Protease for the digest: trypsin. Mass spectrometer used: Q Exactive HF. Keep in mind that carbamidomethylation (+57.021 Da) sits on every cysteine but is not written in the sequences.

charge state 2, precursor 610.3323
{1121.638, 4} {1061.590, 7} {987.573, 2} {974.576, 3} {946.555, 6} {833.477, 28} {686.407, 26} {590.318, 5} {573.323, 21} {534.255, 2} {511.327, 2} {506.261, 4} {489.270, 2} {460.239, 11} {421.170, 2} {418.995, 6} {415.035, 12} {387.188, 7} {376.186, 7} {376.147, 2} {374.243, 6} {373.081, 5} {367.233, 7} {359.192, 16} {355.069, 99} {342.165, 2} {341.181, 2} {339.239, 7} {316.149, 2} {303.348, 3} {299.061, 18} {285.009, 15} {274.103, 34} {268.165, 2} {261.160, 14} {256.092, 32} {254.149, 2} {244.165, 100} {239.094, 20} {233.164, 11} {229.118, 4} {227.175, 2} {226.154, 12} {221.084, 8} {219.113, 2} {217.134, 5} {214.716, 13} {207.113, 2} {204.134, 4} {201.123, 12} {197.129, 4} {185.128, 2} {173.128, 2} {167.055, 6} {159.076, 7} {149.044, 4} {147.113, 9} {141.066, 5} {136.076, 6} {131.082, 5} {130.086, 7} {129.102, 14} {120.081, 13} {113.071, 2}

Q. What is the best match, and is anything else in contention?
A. ASDLFILTDPK (confidence 99%)

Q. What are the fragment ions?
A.
y(2) 244.165
b(3) 274.103
b(3)-H2O 256.092
y(7) 833.477
y(6) 686.407
y(5) 573.323
y(3) 359.192
y(1)-H2O 129.102
int. LF 261.160
immonium F 120.081
int. DL-CO 201.123
y(2)-H2O 226.154
y(4) 460.239
int. LF-CO 233.164
y(1) 147.113
int. DLF 376.186
y(9) 1061.590
b(4) 387.188
b(2) 159.076
y(1)-NH3 130.086
int. LFI 374.243
y(8) 946.555
a(2) 131.082
b(2)-H2O 141.066
int. DL 229.118
a(5) 506.261
b(5) 534.255
int. IL 227.175
int. SDL 316.149
y(3)-NH3 342.165
y(3)-H2O 341.181
int. DLFI 489.270

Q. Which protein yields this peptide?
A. Uncharacterized protein (NAMH_0388, B9L853, Nautilia profundicola), residues 98 to 108.

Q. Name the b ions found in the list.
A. b2, b3, b4 and b5.

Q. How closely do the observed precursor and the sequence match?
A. Compared with the calculated m/z (610.3321), the error amounts to +0.4 ppm.

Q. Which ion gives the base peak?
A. The peak at m/z 244.165 belongs to y(2), i.e. the last 2 residues (PK), charge 1+.